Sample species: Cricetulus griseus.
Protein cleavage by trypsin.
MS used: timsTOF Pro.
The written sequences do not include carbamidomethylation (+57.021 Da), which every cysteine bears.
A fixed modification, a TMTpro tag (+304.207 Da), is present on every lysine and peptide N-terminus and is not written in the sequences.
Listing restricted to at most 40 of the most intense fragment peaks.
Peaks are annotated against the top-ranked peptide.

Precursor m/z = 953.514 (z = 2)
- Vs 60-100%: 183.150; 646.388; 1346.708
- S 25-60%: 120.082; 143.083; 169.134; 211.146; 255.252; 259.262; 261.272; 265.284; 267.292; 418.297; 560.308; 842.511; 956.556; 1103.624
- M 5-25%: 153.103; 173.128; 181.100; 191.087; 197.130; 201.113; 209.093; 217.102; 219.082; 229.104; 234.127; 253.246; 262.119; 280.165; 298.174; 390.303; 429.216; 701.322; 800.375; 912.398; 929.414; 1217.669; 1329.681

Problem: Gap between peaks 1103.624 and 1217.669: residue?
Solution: Measured gap 114.045 versus residue mass 114.043: a match to asparagine (N).

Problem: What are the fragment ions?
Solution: {"560.308": "y5", "418.297": "b1 +I", "646.388": "b3 +PM", "842.511": "b5 +PV", "956.556": "b6 +N", "1103.624": "b7 +F", "1217.669": "b8 +N", "1346.708": "b9 +E", "1329.681": "b9-NH3", "390.303": "a1", "169.134": "PV-CO internal", "197.130": "PV internal", "262.119": "NF internal", "280.165": "PLS-H2O internal", "298.174": "PLS internal", "429.216": "PLSM internal", "701.322": "PVNFNE internal", "120.082": "immonium F"}

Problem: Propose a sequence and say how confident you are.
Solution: IPMPVNFNEPLSML - very high

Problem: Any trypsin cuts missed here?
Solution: None.

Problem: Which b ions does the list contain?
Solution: b1, b3, b5, b6, b7, b8 and b9.

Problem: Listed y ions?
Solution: y5.

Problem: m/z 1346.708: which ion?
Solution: For m/z 1346.708, the assignment is b9: the first 9 residues (IPMPVNFNE), charge 1+.